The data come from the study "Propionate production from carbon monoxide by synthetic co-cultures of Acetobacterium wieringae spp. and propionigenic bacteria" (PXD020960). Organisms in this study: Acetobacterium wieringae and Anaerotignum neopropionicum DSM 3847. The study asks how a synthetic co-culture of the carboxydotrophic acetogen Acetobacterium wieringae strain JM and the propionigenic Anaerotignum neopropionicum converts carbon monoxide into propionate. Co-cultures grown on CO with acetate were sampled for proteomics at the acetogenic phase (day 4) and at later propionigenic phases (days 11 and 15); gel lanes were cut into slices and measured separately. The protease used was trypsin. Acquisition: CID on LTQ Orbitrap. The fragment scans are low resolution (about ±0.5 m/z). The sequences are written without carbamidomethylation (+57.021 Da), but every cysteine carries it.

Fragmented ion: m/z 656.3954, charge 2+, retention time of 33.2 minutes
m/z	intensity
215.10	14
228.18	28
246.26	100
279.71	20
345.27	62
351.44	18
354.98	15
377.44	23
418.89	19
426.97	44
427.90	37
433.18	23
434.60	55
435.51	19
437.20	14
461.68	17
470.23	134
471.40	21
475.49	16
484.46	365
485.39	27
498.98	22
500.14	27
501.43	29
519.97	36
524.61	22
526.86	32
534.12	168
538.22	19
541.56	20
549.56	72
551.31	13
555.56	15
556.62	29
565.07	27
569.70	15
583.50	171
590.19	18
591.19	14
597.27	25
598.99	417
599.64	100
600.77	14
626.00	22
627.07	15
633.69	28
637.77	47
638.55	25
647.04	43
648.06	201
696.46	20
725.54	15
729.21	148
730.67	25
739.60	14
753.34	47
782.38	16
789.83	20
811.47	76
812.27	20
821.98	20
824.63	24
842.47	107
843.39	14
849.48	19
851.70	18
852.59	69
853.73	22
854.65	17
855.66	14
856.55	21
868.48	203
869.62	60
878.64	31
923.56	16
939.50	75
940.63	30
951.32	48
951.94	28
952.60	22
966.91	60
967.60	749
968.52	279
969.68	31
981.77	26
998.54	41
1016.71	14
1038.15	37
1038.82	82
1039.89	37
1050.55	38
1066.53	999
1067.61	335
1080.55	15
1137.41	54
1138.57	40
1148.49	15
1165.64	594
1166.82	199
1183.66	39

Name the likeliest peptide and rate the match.
1. DVVRLPMGVVVK: near certain, 99%

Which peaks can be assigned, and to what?
y2-H2O = 228.18, y2 = 246.26, y3 = 345.27, b4 = 470.23, b4 M+1 = 471.40, b9(2+) = 484.46, y5 = 501.43, b10(2+) = 534.12, b5 = 583.50, y11(2+) = 598.99, y7 = 729.21, b7 = 811.47, b7 M+1 = 812.27, y8 = 842.47, y8 M+1 = 843.39, b8 = 868.48, b8 M+1 = 869.62, b9 = 967.60, b9 M+1 = 968.52, y9 = 998.54, b10 = 1066.53, b10 M+1 = 1067.61, b11 = 1165.64, b11 M+1 = 1166.82

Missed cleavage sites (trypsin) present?
The missed-cleavage count is 1, with no cut after R4.

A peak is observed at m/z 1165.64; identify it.
m/z 1165.64 is identified as b11, representing the first 11 residues (DVVRLPMGVVV), charge 1+.

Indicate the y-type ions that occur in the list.
y2, y3, y5, y7, y8, y9 and y11.

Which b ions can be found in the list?
b4, b5, b7, b8, b9, b10 and b11.